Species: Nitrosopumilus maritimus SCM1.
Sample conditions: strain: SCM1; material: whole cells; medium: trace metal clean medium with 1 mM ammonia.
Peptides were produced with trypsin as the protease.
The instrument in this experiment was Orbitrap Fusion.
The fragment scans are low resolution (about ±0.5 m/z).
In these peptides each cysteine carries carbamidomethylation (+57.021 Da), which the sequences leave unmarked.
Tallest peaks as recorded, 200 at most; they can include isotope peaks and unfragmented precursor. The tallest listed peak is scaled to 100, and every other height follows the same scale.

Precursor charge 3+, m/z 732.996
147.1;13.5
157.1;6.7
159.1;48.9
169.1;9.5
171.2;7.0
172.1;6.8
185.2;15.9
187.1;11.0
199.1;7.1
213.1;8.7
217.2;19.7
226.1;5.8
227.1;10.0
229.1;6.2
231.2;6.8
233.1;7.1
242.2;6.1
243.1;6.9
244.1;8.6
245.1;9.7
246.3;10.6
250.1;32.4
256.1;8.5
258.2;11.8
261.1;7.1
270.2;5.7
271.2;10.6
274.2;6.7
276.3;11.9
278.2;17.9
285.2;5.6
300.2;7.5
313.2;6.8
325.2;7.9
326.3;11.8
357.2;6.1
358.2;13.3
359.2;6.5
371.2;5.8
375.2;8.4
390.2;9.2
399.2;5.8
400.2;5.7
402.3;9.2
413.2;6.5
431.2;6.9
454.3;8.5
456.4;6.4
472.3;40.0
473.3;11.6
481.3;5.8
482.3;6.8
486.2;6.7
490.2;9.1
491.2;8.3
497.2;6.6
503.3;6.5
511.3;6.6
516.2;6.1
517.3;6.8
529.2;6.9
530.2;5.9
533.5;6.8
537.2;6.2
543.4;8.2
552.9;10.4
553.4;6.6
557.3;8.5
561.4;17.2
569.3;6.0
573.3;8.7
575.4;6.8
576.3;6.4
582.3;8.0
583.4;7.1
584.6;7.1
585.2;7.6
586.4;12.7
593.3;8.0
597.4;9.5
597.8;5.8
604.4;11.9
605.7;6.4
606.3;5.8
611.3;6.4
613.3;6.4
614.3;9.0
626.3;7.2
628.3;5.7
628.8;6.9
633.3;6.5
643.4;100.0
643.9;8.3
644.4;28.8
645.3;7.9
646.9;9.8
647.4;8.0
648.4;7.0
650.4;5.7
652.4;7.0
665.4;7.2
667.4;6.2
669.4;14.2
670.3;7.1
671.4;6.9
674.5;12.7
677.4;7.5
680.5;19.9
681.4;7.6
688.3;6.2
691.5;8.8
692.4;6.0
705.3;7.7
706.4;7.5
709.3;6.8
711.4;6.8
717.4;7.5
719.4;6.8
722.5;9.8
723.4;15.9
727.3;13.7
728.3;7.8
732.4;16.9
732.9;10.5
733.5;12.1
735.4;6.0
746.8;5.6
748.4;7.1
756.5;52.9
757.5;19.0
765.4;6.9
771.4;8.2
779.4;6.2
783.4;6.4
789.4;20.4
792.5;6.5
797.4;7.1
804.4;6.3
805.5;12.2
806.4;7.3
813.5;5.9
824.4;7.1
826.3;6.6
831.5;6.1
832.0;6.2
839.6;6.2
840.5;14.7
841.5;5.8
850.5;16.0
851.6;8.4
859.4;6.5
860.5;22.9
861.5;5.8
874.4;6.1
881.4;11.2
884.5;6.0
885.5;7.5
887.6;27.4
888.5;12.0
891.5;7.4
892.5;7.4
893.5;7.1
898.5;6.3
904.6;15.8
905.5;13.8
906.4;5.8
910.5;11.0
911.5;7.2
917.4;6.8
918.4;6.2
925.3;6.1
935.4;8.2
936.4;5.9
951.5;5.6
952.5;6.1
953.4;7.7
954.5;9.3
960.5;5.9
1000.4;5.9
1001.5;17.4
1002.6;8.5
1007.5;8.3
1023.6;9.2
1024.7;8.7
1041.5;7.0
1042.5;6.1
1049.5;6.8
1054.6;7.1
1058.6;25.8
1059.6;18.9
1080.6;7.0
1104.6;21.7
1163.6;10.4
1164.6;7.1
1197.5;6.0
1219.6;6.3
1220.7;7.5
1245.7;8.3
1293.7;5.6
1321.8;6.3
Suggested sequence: NYDGSWTEWGNMIGNPVEK
Certainty: high
Modifications: none
Calculated monoisotopic mass: 2195.9582 Da
Bond coverage: 14 of 18
Organism: Nitrosopumilus maritimus
Measured neutral mass: 2195.966 Da
Explained peaks:
m/z 147.1: y1
m/z 159.1: immonium W
m/z 250.1: a2
m/z 258.2: y2-H2O
m/z 276.3: y2
m/z 278.2: b2
m/z 358.2: y3-NH3
m/z 375.2: b3-H2O or y3
m/z 454.3: y4-H2O
m/z 472.3: y4
m/z 473.3: y4 13C
m/z 537.2: b5
m/z 586.4: y5
m/z 643.4: y6
m/z 646.9: b11-H2O^2
m/z 705.3: b6-H2O
m/z 723.4: b6
m/z 727.3: p-H2O^3
m/z 756.5: y7
m/z 757.5: y7 13C
m/z 824.4: b7
m/z 887.6: y8
m/z 888.5: y8 13C
m/z 935.4: b8-H2O
m/z 953.4: b8
m/z 1001.5: y9
m/z 1002.6: y9 13C
m/z 1058.6: y10
m/z 1059.6: y10 13C